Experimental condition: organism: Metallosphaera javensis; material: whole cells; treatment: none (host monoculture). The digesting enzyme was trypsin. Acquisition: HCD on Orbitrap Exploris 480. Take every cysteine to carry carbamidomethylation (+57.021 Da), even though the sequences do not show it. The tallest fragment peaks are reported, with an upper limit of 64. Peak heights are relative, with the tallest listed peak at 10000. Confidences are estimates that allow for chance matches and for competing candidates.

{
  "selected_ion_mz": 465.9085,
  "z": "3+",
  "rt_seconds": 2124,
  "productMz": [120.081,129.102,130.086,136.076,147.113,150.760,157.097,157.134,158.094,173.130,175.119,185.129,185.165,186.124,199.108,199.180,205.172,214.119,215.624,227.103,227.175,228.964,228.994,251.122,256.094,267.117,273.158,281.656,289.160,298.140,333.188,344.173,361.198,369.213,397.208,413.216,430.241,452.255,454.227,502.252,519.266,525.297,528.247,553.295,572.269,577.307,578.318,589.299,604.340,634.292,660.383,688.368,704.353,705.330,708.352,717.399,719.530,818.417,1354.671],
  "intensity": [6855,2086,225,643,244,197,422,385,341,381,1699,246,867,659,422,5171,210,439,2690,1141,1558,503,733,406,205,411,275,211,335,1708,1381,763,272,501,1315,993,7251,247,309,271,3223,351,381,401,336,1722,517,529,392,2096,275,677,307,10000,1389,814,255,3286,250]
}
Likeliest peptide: YKPEAVMFPGTR - secure, 99%
Calculated monoisotopic mass: 1394.7017 Da
Matched intensity: 42%
Precursor neutral mass: 1394.704 Da
Residues whose order the peaks leave open: Y1-A5, G10-T11
Interpreted peaks:
- y4, 430.241
- imm F, 120.081
- y4++, 215.624
- y5, 577.307
- internal-PEA, 298.140
- y1, 175.119
- y6, 708.352
- y3, 333.188
- internal-PEAV, 397.208
- y4-NH3, 413.216
- b6, 688.368
- imm Y, 136.076
- b5, 589.299
- b4-NH3++, 251.122
- internal-PEAVM, 528.247
- y1-NH3, 158.094
- b5-NH3, 572.269
- y5++, 289.160